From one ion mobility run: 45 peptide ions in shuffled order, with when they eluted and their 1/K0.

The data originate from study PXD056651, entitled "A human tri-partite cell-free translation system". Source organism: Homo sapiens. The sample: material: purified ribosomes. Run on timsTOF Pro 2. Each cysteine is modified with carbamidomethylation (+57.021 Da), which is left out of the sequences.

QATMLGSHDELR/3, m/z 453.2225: 31.6 min, 1/K0 0.790
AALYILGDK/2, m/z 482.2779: 63.4 min, 1/K0 0.819
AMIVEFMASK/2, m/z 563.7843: 73.6 min, 1/K0 0.861
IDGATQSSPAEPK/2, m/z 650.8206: 18.6 min, 1/K0 0.958
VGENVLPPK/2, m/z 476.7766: 35.7 min, 1/K0 0.795
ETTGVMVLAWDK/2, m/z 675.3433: 79.4 min, 1/K0 0.944
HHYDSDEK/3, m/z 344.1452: 1.0 min, 1/K0 0.686
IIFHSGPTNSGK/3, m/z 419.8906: 22.9 min, 1/K0 0.746
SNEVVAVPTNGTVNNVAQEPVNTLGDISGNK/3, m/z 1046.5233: 82.5 min, 1/K0 1.079
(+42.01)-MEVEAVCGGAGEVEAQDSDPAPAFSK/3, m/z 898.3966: 86.7 min, 1/K0 1.070
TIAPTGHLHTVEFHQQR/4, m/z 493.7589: 34.2 min, 1/K0 0.822
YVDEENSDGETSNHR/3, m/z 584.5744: 10.2 min, 1/K0 0.814
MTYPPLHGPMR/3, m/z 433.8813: 48.1 min, 1/K0 0.757
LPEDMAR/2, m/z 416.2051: 24.3 min, 1/K0 0.762
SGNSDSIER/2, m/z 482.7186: 9.7 min, 1/K0 0.807
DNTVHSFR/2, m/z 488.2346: 15.3 min, 1/K0 0.831
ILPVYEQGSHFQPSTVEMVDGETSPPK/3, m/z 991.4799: 75.6 min, 1/K0 1.160
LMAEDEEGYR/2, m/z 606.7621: 29.1 min, 1/K0 0.877
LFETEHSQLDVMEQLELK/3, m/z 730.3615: 86.8 min, 1/K0 0.897
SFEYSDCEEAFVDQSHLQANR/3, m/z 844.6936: 64.7 min, 1/K0 1.052
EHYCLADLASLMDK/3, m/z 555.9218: 85.9 min, 1/K0 0.773
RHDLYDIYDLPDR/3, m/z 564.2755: 61.8 min, 1/K0 0.805
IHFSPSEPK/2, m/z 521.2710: 27.0 min, 1/K0 0.923
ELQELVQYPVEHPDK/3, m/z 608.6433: 60.5 min, 1/K0 0.864
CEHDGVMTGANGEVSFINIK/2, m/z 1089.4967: 70.2 min, 1/K0 1.193
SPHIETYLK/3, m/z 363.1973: 36.9 min, 1/K0 0.734
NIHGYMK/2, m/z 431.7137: 13.0 min, 1/K0 0.776
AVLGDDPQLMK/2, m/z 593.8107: 54.2 min, 1/K0 0.900
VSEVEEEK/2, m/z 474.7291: 10.8 min, 1/K0 0.808
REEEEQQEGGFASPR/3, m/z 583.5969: 20.1 min, 1/K0 0.852
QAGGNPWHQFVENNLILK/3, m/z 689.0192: 84.4 min, 1/K0 0.871
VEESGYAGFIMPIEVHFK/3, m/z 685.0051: 96.4 min, 1/K0 0.857
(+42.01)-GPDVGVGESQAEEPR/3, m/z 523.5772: 45.0 min, 1/K0 0.764
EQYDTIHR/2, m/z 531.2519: 15.0 min, 1/K0 0.846
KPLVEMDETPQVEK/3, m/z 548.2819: 45.8 min, 1/K0 0.763
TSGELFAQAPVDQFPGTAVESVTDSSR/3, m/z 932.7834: 93.7 min, 1/K0 1.050
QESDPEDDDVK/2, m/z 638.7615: 12.9 min, 1/K0 0.913
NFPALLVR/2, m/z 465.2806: 74.5 min, 1/K0 0.815
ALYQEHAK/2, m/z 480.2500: 10.5 min, 1/K0 0.834
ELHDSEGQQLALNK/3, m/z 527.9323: 31.4 min, 1/K0 0.766
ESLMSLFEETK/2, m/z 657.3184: 90.1 min, 1/K0 0.945
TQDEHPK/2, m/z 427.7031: 0.0 min, 1/K0 0.743
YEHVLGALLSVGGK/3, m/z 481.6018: 72.6 min, 1/K0 0.767
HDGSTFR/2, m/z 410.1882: 8.8 min, 1/K0 0.742
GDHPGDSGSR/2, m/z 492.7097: 1.8 min, 1/K0 0.783